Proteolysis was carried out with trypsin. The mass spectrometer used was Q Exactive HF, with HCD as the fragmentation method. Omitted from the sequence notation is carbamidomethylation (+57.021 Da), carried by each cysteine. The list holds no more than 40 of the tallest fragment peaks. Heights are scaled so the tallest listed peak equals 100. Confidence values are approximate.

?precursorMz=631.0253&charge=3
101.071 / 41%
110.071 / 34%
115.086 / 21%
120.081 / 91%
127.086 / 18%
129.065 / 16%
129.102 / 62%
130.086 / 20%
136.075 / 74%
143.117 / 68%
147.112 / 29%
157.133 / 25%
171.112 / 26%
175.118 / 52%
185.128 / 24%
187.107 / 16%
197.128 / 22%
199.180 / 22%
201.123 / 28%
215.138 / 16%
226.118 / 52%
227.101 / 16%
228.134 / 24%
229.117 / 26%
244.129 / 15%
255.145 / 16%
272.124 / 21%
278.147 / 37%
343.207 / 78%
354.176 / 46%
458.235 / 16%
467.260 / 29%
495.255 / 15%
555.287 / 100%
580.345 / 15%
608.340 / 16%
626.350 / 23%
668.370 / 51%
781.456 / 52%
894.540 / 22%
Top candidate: AGSTLTIPQQLILPDAPR
ID confidence: 90%
Calculated mass: 1890.0575 Da
Intensity explained: 43%
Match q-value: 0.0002
Peak labels: 101.071 [a2], 129.065 [b2], 175.118 [y1], 255.145 [y2-NH3], 278.147 [y5++], 343.207 [y3], 354.176 [int PQQ], 458.235 [y4], 467.260 [int IPQQ], 555.287 [y5], 580.345 [int PQQLI], 626.350 [b7-H2O], 668.370 [y6], 781.456 [y7], 894.540 [y8]